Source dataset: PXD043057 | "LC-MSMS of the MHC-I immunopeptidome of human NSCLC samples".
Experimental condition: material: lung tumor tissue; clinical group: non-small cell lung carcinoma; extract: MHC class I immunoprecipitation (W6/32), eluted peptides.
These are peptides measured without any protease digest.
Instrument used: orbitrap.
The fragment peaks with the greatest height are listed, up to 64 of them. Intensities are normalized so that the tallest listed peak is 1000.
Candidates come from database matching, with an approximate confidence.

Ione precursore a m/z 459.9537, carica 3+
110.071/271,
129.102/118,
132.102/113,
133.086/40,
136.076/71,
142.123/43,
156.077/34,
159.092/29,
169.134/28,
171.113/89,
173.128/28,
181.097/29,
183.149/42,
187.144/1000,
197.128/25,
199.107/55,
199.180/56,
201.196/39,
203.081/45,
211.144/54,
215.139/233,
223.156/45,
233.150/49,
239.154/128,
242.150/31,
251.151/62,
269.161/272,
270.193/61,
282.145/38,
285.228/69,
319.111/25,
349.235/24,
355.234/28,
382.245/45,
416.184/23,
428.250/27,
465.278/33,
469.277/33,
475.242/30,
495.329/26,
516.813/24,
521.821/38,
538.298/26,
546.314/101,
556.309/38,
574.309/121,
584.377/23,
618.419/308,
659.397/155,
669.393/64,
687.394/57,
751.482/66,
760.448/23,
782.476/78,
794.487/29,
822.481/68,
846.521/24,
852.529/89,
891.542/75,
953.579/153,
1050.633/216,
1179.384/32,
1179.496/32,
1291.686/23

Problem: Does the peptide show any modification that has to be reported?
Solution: No modifications to list.

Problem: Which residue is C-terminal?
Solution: It is leucine or isoleucine (L/I).

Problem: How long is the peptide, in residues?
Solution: Length: 12 residues.

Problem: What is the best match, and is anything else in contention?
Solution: TLLPTTKQLLHL (secure, 99%)

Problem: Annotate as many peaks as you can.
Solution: 132.102 y1 | 269.161 y2 | 382.245 y3 | 495.329 y4 | 751.482 y6 | 852.529 y7 | 953.579 y8 | 1050.633 y9 | 215.139 b2 | 251.151 y2-H2O | 516.813 y9-H2O++ | 197.128 b2-H2O | 187.144 a2 | 171.113 internal PT-CO | 181.097 internal PT-H2O | 183.149 internal LP-CO | 199.107 internal PT | 211.144 internal LP | 242.150 internal QL | 355.234 internal QLL | 428.250 internal PTTK | 556.309 internal PTTKQ | 669.393 internal PTTKQL | 110.071 imm H

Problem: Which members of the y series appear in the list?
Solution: y1, y2, y3, y4, y6, y7, y8 and y9.

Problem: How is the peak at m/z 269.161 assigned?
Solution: The m/z 269.161 peak is y2, meaning the last 2 residues (HL), charge 1+.

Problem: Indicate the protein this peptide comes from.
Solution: Signal-induced proliferation-associated protein 1 (SIPA1, Q96FS4), residues 799 to 810.